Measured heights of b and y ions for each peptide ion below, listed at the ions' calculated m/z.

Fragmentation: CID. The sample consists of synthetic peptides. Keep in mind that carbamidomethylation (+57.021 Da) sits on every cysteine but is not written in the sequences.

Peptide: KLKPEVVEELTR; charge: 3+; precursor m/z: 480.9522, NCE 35
[175.119, 136] (y1)
[195.129, 23] (y3++)
[234.171, 3] (b4++)
[242.186, 98] (b2)
[276.167, 193] (y2)
[324.172, 49] (y5++)
[348.226, 94] (b6++)
[370.281, 79] (b3)
[373.706, 174] (y6++)
[389.251, 542] (y3)
[397.760, 281] (b7++)
[423.240, 80] (y7++)
[462.282, 481] (b8++)
[467.334, 248] (b4)
[487.761, 17] (y8++)
[518.293, 646] (y4)
[526.803, 87] (b9++)
[536.288, 118] (y9++)
[583.345, 65] (b10++)
[596.377, 115] (b5)
[600.335, 342] (y10++)
[633.869, 79] (b11++)
[647.336, 1000] (y5)
[656.877, 637] (y11++)
[695.445, 187] (b6)
[746.404, 250] (y6)
[794.513, 71] (b7)
[845.473, 38] (y7)
[923.556, 14] (b8)
[1052.599, 2] (b9)
[1071.568, 56] (y9)
[1165.683, 1] (b10)

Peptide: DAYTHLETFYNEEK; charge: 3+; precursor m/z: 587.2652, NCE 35
[187.071, 59] (b2)
[203.103, 1] (y3++)
[260.124, 4] (y4++)
[276.155, 16] (y2)
[294.624, 2] (b5++)
[341.656, 29] (y5++)
[350.135, 29] (b3)
[351.166, 9] (b6++)
[405.198, 9] (y3)
[415.190, 39] (y6++)
[415.688, 82] (b7++)
[451.182, 9] (b4)
[465.714, 64] (y7++)
[466.211, 89] (b8++)
[519.241, 84] (y4)
[530.235, 122] (y8++)
[539.746, 66] (b9++)
[588.241, 1] (b5)
[621.277, 38] (b10++)
[655.307, 32] (y10++)
[678.299, 7] (b11++)
[682.304, 216] (y5)
[701.325, 13] (b6)
[705.830, 154] (y11++)
[742.820, 22] (b12++)
[787.362, 1000] (y12++)
[807.341, 25] (b13++)
[822.881, 15] (y13++)
[829.373, 58] (y6)
[830.368, 90] (b7)
[930.420, 68] (y7)
[931.416, 73] (b8)
[1059.463, 5] (y8)
[1078.484, 15] (b9)
[1172.547, 3] (y9)
[1241.547, 2] (b10)
[1309.606, 1] (y10)

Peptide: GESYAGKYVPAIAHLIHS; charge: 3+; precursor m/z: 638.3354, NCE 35
[187.071, 13] (b2)
[235.142, 19] (y4++)
[243.109, 92] (y2)
[274.103, 37] (b3)
[303.672, 86] (y5++)
[339.190, 89] (y6++)
[347.164, 9] (b7++)
[356.193, 80] (y3)
[395.732, 98] (y7++)
[428.695, 24] (b8++)
[431.251, 39] (y8++)
[437.167, 17] (b4)
[469.277, 125] (y4)
[478.230, 47] (b9++)
[479.777, 1000] (y9++)
[508.204, 43] (b5)
[526.756, 36] (b10++)
[529.311, 57] (y10++)
[562.275, 121] (b11++)
[565.225, 24] (b6)
[606.336, 385] (y5)
[610.843, 112] (y11++)
[654.335, 50] (b13++)
[674.890, 45] (y12++)
[677.373, 430] (y6)
[693.320, 58] (b7)
[703.401, 281] (y13++)
[722.865, 246] (b14++)
[738.920, 271] (y14++)
[779.407, 415] (b15++)
[790.457, 201] (y7)
[820.451, 148] (y15++)
[835.949, 968] (b16++)
[856.384, 311] (b8)
[861.494, 134] (y8)
[863.967, 371] (y16++)
[904.478, 122] (b17++)
[928.489, 11] (y17++)
[955.452, 649] (b9)
[958.547, 541] (y9)
[1052.505, 5] (b10)
[1057.615, 24] (y10)
[1123.542, 183] (b11)
[1220.679, 20] (y11)
[1236.626, 48] (b12)
[1307.663, 58] (b13)
[1348.774, 1] (y12)
[1557.806, 1] (b15)
[1670.890, 1] (b16)

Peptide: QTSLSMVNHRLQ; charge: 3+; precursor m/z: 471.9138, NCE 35
[147.076, 149] (y1)
[230.114, 41] (b2)
[260.160, 67] (y2)
[277.164, 52] (y4++)
[317.146, 15] (b3)
[334.185, 118] (y5++)
[383.720, 168] (y6++)
[416.262, 128] (y3)
[430.230, 21] (b4)
[449.240, 397] (y7++)
[492.756, 1000] (y8++)
[517.262, 10] (b5)
[549.298, 158] (y9++)
[553.320, 92] (y4)
[577.790, 44] (b10++)
[592.814, 387] (y10++)
[634.332, 173] (b11++)
[643.338, 121] (y11++)
[648.302, 21] (b6)
[667.363, 130] (y5)
[747.371, 4] (b7)
[766.432, 11] (y6)
[861.413, 2] (b8)
[984.504, 1] (y8)
[1097.588, 1] (y9)

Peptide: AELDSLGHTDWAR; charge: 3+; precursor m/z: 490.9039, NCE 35
[175.119, 2] (y1)
[201.087, 117] (b2)
[246.156, 2] (y2)
[274.135, 1] (y4++)
[314.171, 21] (b3)
[324.659, 1] (y5++)
[393.188, 6] (y6++)
[412.201, 2] (b8++)
[421.699, 28] (y7++)
[429.198, 12] (b4)
[432.235, 11] (y3)
[462.725, 9] (b9++)
[478.241, 13] (y8++)
[516.230, 4] (b5)
[520.238, 6] (b10++)
[521.757, 70] (y9++)
[547.262, 3] (y4)
[579.270, 133] (y10++)
[613.278, 2] (b11++)
[629.314, 7] (b6)
[635.812, 1000] (y11++)
[648.310, 6] (y5)
[686.336, 4] (b7)
[700.334, 32] (y12++)
[785.369, 2] (y6)
[823.394, 1] (b8)
[842.390, 3] (y7)
[924.442, 1] (b9)
[955.474, 1] (y8)
[1039.469, 1] (b10)

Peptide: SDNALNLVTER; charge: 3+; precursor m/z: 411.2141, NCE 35
[175.119, 164] (y1)
[203.066, 295] (b2)
[203.108, 295] (y3++)
[252.642, 56] (y4++)
[304.162, 66] (y2)
[309.184, 43] (y5++)
[317.109, 41] (b3)
[366.206, 139] (y6++)
[388.146, 311] (b4)
[405.209, 1000] (y3)
[422.748, 178] (y7++)
[458.267, 80] (y8++)
[501.230, 157] (b5)
[504.278, 376] (y4)
[515.288, 141] (y9++)
[572.801, 26] (y10++)
[615.273, 314] (b6)
[617.362, 85] (y5)
[728.357, 136] (b7)
[731.405, 19] (y6)
[827.426, 10] (b8)
[844.489, 8] (y7)

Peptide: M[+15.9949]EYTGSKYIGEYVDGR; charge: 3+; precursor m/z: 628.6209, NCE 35
[232.140, 174] (y2)
[277.085, 116] (b2)
[305.153, 14] (y5++)
[347.167, 92] (y3)
[398.185, 27] (y7++)
[407.176, 16] (b7++)
[440.149, 219] (b3)
[446.236, 173] (y4)
[454.727, 61] (y8++)
[488.708, 88] (b8++)
[536.259, 117] (y9++)
[541.196, 141] (b4)
[545.250, 142] (b9++)
[573.760, 63] (b10++)
[598.218, 136] (b5)
[600.306, 296] (y10++)
[609.299, 378] (y5)
[638.282, 79] (b11++)
[643.822, 55] (y11++)
[672.333, 360] (y12++)
[685.250, 56] (b6)
[719.813, 196] (b12++)
[722.857, 783] (y13++)
[738.342, 93] (y6)
[769.348, 87] (b13++)
[795.363, 681] (y7)
[804.389, 1000] (y14++)
[813.345, 92] (b7)
[826.861, 225] (b14++)
[868.910, 139] (y15++)
[908.447, 83] (y8)
[976.408, 115] (b8)
[1071.510, 53] (y9)
[1089.492, 51] (b9)
[1146.514, 9] (b10)
[1275.556, 38] (b11)
[1438.620, 2] (b12)

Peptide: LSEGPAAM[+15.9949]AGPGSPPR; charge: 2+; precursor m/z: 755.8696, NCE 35
[272.172, 27] (y2)
[330.166, 5] (b3)
[369.224, 1000] (y3)
[387.187, 29] (b4)
[443.216, 2] (y9++)
[456.257, 138] (y4)
[484.240, 4] (b5)
[513.278, 37] (y5)
[514.253, 11] (y11++)
[555.277, 89] (b6)
[562.779, 431] (y12++)
[591.290, 610] (y13++)
[610.331, 429] (y6)
[626.314, 154] (b7)
[655.812, 443] (y14++)
[667.352, 525] (y7)
[699.328, 202] (y15++)
[738.389, 502] (y8)
[773.350, 85] (b8)
[844.387, 164] (b9)
[885.425, 552] (y9)
[901.408, 149] (b10)
[956.462, 319] (y10)
[998.461, 11] (b11)
[1027.499, 43] (y11)
[1055.483, 75] (b12)
[1124.552, 495] (y12)
[1142.515, 698] (b13)
[1181.573, 99] (y13)
[1239.567, 26] (b14)
[1310.616, 12] (y14)
[1336.620, 12] (b15)
[1397.648, 1] (y15)